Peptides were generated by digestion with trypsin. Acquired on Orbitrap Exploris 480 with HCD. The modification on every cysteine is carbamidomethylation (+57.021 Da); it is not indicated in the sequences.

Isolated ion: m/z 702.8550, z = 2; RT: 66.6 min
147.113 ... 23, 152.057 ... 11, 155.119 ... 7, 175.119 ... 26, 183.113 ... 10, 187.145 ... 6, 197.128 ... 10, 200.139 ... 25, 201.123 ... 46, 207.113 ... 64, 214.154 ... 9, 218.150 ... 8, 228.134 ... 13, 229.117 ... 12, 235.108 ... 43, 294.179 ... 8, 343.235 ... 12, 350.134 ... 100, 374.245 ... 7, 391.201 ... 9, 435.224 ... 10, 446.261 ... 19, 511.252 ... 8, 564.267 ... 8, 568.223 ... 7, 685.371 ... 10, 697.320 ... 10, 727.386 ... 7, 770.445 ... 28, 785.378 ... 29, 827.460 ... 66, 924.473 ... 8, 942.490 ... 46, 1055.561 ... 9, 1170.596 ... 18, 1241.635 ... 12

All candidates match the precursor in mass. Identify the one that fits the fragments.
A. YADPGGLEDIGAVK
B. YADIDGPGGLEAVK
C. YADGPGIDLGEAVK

It's B: YADIDGPGGLEAVK.

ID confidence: confident, 98%
Matched peaks: y1 at 147.113, internal DI-CO at 201.123, a2 at 207.113, internal GGL at 228.134, internal DI at 229.117, b2 at 235.108, b3 at 350.134, y4 at 446.261, y8 at 770.445, y9 at 827.460, y10-H2O at 924.473, y10 at 942.490, y11 at 1055.561, y12 at 1170.596, y13 at 1241.635